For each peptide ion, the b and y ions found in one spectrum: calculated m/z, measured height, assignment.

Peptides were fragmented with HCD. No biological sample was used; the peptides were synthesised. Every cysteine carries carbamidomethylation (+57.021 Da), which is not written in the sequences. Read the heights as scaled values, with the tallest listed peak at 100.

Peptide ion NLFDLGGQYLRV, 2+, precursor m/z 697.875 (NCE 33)
228.134 44 b2
274.187 10 y2
375.203 20 b3
387.271 6 y3
453.264 2 y8++
490.230 14 b4
550.335 11 y4
603.314 2 b5
678.393 4 y5
735.415 22 y6
792.436 100 y7
905.520 57 y8
1020.547 82 y9
1167.616 92 y10

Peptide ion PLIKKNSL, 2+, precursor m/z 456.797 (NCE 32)
132.102 21 y1
211.144 76 b2
219.134 12 y2
324.228 9 b3
347.734 10 b6++
351.729 7 y6++
391.250 19 b7++
408.271 29 y7++
452.323 5 b4
461.272 42 y4
589.367 74 y5
694.461 6 b6
702.451 100 y6
815.535 46 y7

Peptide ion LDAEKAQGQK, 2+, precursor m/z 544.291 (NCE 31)
147.113 39 y1
229.118 47 b2
300.155 21 b3
330.195 4 y6++
332.193 16 y3
394.717 5 y7++
429.198 14 b4
430.235 100 y8++
487.749 76 y9++
531.289 45 y5
628.330 7 b6
659.383 37 y6
756.389 8 b7
788.426 22 y7
813.410 5 b8
859.463 32 y8
941.469 7 b9
974.490 18 y9

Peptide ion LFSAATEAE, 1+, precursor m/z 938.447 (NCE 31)
148.060 25 y1
219.098 100 y2
261.160 96 b2
348.192 81 b3
419.229 53 b4
449.188 44 y4
490.266 52 b5
591.314 53 b6
720.356 33 b7
791.393 31 b8

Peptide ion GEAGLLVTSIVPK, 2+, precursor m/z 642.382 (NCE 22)
147.113 3 y1
187.071 18 b2
244.166 76 y2
258.108 15 b3
315.130 10 b4
343.234 19 y3
428.214 43 b5
456.318 5 y4
485.321 2 y9++
513.832 2 y10++
541.298 41 b6
543.350 20 y5
549.350 15 y11++
640.366 26 b7
644.398 60 y6
741.414 11 b8
743.466 90 y7
828.446 4 b9
856.550 100 y8
941.530 9 b10
969.634 12 y9
1026.656 26 y10
1040.599 32 b11
1097.693 16 y11
1137.651 2 b12

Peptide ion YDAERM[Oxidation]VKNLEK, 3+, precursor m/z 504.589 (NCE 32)
147.113 31 y1
276.155 11 y2
279.098 31 b2
318.143 1 b5++
350.135 3 b3
389.239 6 y3
391.661 3 b6++
503.282 14 y4
517.295 8 y8++
562.264 8 b9++
581.816 7 y9++
617.335 69 y10++
618.806 5 b10++
631.377 7 y5
635.278 2 b5
674.848 100 y11++
683.327 5 b11++
730.446 1 y6
782.314 1 b6
881.382 5 b7

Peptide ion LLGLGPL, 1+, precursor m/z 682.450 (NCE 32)
227.175 20 b2
229.155 100 y2
284.197 78 b3
286.176 84 y3
397.281 6 b4
399.260 7 y4
454.302 9 b5
456.282 17 y5
551.355 4 b6
569.366 9 y6

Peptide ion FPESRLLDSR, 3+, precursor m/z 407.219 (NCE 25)
245.128 3 b2
262.151 46 y2
377.178 1 y3
423.743 17 y7++
479.753 3 b8++
488.265 41 y8++
536.791 100 y9++

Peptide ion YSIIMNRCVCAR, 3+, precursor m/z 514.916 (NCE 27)
175.119 3 y1
251.103 17 b2
364.187 3 b3
406.187 1 y3
411.197 2 y6++
468.219 8 y7++
505.255 2 y4
533.739 42 y8++
590.281 81 y9++
608.311 2 b5
646.823 88 y10++
649.296 2 b10++
665.286 1 y5
690.339 100 y11++

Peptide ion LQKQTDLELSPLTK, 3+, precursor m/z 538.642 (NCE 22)
147.113 5 y1
242.150 25 b2
329.710 11 y6++
357.693 29 b6++
394.232 4 y7++
414.235 29 b7++
450.774 12 y8++
458.297 30 y4
478.756 68 b8++
535.298 32 b9++
545.329 68 y5
578.814 9 b10++
658.413 100 y6
686.888 79 y12++
714.378 23 b6
734.406 5 b13++
750.917 23 y13++
787.456 57 y7
827.462 14 b7
900.540 18 y8
956.505 12 b8

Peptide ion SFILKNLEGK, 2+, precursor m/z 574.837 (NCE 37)
147.113 13 y1
204.134 49 y2
235.108 100 b2
333.177 15 y3
344.703 4 y6++
348.192 35 b3
401.245 7 y7++
446.261 17 y4
457.787 9 y8++
461.276 4 b4
531.321 5 y9++
560.304 43 y5
688.399 56 y6
703.414 7 b6
801.483 67 y7
816.498 2 b7
914.567 31 y8